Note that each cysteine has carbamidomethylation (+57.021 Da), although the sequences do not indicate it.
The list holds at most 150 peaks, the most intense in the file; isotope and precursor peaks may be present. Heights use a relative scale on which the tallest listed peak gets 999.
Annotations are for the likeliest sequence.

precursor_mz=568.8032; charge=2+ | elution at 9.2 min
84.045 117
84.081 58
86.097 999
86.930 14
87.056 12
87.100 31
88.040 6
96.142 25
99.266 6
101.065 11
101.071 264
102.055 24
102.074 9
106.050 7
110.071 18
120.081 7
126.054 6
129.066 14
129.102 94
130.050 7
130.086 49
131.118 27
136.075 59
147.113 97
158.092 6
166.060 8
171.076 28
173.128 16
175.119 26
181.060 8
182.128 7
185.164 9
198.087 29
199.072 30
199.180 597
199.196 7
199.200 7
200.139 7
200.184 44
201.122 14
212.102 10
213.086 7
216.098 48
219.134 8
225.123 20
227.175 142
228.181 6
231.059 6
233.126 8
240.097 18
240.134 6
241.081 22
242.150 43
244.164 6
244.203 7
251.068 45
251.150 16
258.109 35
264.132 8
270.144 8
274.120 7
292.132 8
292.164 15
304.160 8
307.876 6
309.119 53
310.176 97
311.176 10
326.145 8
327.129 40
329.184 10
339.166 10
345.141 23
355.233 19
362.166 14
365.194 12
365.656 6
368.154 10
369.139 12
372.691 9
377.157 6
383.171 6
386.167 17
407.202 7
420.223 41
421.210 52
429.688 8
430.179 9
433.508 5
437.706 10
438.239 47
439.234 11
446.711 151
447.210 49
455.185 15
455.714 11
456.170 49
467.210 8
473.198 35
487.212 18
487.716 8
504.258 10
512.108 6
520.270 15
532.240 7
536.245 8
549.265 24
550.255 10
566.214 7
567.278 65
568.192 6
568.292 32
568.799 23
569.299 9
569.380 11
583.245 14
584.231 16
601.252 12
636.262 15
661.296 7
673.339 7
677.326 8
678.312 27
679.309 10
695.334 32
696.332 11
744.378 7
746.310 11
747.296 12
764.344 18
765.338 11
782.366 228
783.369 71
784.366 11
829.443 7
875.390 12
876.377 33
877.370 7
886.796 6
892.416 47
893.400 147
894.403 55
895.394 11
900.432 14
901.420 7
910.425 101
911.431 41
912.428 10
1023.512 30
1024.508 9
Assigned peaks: 147.113 is y1+ +K | 310.176 is y2+ +Y | 695.334 is y5+ +QEQ | 782.366 is y6+ +S | 910.425 is y7+ +Q | 455.714 is y7++ | 1023.512 is y8+ +L | 227.175 is b2+ +LL | 355.233 is b3+ +Q | 129.102 is y1-H2O+ | 130.086 is y1-NH3+ | 292.164 is y2-H2O+ | 420.223 is y3-H2O+ | 421.210 is y3-NH3+ | 549.265 is y4-H2O+ | 550.255 is y4-NH3+ | 677.326 is y5-H2O+ | 678.312 is y5-NH3+ | 339.166 is y5-H2O++ | 765.338 is y6-NH3+ | 383.171 is y6-NH3++ | 892.416 is y7-H2O+ | 893.400 is y7-NH3+ | 446.711 is y7-H2O++ | 199.180 is a2+ | 568.799 is parent++ | 198.087 is internal-QS-H2O | 216.098 is internal-QS | 240.097 is internal-QE-H2O | 242.150 is internal-LQ | 258.109 is internal-QE | 327.129 is internal-SQE-H2O | 329.184 is internal-LQS | 345.141 is internal-SQE | 368.154 is internal-QEQ-H2O | 386.167 is internal-QEQ | 473.198 is internal-QSQE | 84.045 is immonium E-H2O | 84.081 is immonium K-NH3 | 86.097 is immonium L/I | 101.071 is immonium Q | 102.055 is immonium E | 136.075 is immonium Y | 87.100 is immonium L/I 13C | 102.074 is immonium Q 13C | 228.181 is b2+ 13C | 311.176 is y2+ 13C | 447.210 is y7-H2O++ 13C | 569.299 is parent++ 13C | 696.332 is y5+ 13C | 783.369 is y6+ 13C | 784.366 is y6+ 13C2 | 894.403 is y7-NH3+ 13C | 911.431 is y7+ 13C | 912.428 is y7+ 13C2 | 1024.508 is y8+ 13C
First choice: LLQSQEQYK
Probability correct: 99%
Lower-ranked matches: nothing close
Modified residues: none | Elemental formula: C50H81N13O17 | Monoisotopic mass: 1135.5873 Da | Precursor error: +4.0 ppm | Explained intensity: 77% | Cleavages seen: 6 of 8 | Precursor neutral mass: 1135.592 Da

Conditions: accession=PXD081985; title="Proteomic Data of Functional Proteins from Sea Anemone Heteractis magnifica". Experimental condition: organism: Heteractis magnifica; material: tentacle tissue. Proteins were subjected to digestion with trypsin. Run on Q Exactive, fragmented with HCD.